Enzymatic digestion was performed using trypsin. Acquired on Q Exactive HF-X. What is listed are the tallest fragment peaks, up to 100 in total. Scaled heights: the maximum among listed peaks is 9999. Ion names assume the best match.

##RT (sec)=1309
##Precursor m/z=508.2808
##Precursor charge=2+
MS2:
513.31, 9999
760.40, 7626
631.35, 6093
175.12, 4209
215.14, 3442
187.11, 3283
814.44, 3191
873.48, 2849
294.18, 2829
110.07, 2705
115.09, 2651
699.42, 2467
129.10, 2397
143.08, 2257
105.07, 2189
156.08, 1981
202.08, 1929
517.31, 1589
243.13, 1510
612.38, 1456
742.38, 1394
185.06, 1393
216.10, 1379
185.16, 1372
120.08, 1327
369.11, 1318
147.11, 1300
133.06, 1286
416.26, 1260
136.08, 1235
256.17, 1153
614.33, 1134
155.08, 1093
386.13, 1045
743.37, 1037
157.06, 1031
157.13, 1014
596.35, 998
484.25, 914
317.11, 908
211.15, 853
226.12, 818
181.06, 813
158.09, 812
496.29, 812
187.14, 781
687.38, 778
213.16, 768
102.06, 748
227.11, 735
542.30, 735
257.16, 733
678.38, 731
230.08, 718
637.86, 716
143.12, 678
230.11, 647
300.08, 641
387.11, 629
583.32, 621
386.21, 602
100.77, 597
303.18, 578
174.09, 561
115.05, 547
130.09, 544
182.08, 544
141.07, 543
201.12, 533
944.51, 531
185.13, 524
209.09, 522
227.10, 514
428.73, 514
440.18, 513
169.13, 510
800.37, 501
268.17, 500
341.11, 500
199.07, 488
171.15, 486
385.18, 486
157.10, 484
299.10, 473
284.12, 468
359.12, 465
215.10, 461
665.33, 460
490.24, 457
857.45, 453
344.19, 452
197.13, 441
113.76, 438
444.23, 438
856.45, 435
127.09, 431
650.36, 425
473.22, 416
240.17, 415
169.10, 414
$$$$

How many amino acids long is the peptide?
Length: 9 residues.

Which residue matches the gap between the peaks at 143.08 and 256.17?
Gap 113.09: leucine or isoleucine (L/I), residue mass 113.08.

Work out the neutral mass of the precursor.
1014.547 Da; that is (m/z − 1.00728) times 2.

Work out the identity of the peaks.
y1 +R 175.12
y2 +Q 303.18
y3 +L 416.26
y4 +T 517.31
y5 +N 631.35
y6 +E 760.40
y7 +L 873.48
y8 +A 944.51
b2 +AA 143.08
b3 +L 256.17
y1-NH3 158.09
y5-NH3 614.33
y6-H2O 742.38
y6-NH3 743.37
y7-NH3 856.45
y7-NH3^2 428.73
a2 115.09
imm E 102.06
y7-NH3+i 857.45

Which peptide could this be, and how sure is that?
AALENTLQR
Match confidence: high, 99%
Probable co-eluting peptide: SNDSVPQLR [z=2] - b2 202.08, b3 317.11, y4 513.31, y5 612.38, y6 699.42, y7 814.44